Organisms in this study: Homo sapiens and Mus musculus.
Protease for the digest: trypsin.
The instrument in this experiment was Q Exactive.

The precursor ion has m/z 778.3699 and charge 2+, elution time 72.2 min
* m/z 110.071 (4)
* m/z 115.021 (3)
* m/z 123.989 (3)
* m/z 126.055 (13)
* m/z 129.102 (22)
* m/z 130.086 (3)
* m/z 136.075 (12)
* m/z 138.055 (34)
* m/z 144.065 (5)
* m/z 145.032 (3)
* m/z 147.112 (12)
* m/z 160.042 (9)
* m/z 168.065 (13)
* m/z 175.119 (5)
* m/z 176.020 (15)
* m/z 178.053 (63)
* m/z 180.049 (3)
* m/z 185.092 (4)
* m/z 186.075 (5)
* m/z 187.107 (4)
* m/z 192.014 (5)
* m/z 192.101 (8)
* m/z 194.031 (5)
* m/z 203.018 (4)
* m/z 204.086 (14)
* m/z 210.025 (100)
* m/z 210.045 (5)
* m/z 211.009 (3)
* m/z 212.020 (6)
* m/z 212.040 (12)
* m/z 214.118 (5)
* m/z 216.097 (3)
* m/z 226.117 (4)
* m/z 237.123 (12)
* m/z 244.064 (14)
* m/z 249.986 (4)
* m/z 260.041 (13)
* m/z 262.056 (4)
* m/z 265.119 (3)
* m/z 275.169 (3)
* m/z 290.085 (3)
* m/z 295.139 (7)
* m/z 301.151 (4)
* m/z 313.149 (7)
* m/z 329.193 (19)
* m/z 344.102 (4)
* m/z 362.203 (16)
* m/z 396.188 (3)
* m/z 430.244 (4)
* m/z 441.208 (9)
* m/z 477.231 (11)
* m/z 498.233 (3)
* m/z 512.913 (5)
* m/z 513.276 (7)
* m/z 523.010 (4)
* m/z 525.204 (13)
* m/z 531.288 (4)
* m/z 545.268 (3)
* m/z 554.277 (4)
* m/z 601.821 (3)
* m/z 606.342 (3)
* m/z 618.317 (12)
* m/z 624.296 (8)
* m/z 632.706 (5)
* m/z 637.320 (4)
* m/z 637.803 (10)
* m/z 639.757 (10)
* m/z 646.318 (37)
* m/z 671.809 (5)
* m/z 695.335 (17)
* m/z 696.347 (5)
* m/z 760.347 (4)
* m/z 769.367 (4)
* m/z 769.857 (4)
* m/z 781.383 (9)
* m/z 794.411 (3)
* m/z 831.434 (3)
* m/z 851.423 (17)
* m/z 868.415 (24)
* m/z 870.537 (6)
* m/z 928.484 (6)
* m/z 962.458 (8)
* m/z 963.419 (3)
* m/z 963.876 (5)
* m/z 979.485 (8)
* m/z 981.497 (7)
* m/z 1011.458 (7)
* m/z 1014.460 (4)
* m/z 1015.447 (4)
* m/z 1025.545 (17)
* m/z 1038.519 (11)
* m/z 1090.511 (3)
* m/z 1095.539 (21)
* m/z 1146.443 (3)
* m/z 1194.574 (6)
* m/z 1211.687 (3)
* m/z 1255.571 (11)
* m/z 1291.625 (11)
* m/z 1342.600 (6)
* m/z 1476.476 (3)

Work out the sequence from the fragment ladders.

In neutral form, the 2+ precursor at m/z 778.3699 has a mass of 1554.725 Da.

Reading from the C-terminal end, the y series starts at water plus a proton (19.018):
y1 147.112: +128.094 = K
y 275.169: +128.057 = possibly Q, or A + G
y 362.203: +87.034 = S
y 477.231: +115.028 = a mass that would fit D
y 624.296: +147.065 = F
y 695.335: +71.039 = A
y 794.411: +99.076 = V
y 851.423: +57.012 = G
y 979.485: +128.062 = Q
y 1194.574: +215.089 = possibly N + T, or Q + S
y 1291.625: +97.051 = P
Difference between MH+ and the last y ion: 264.11 = possibly T + Y

Reading, N- to C-terminus: [264.11 Da]P[215.089 Da]QGVAF[115.028 Da]S[128.057 Da]K (unresolved stretches are given as masses).

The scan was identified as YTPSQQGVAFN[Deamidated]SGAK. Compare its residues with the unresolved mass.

Gap 264.11 -> YT (264.111)
Gap 215.089 -> SQ (215.091)
Gap 115.028 -> N[Deamidated] (115.027)
Gap 128.057 -> GA (128.059)
Its calculated mass is 1554.731 Da, and the precursor gives 1554.725.

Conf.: firm
Fragment annotation: y1+ (147.11), y3+ (275.17), y4+ (362.20), y5+ (477.23), y6+ (624.30), y7+ (695.34), y8+ (794.41), y9+ (851.42), y10+ (979.49), y11++ (554.28), y12+ (1194.57), y13+ (1291.63), y13++ (646.32), b2+ (265.12), y1-H2O+ (129.10), y1-NH3+ (130.09), y10-NH3+ (962.46), y11-NH3+ (1090.51), y11-H2O++ (545.27), y13-H2O++ (637.32), y13-NH3++ (637.80), a2+ (237.12), precursor-H2O++ (769.37), precursor-NH3++ (769.86), internal-SGA (216.10), internal-PSQ-H2O (295.14), internal-PSQ (313.15), internal-PSQQ (441.21), internal-PSQQG (498.23), imm(Y) (136.08)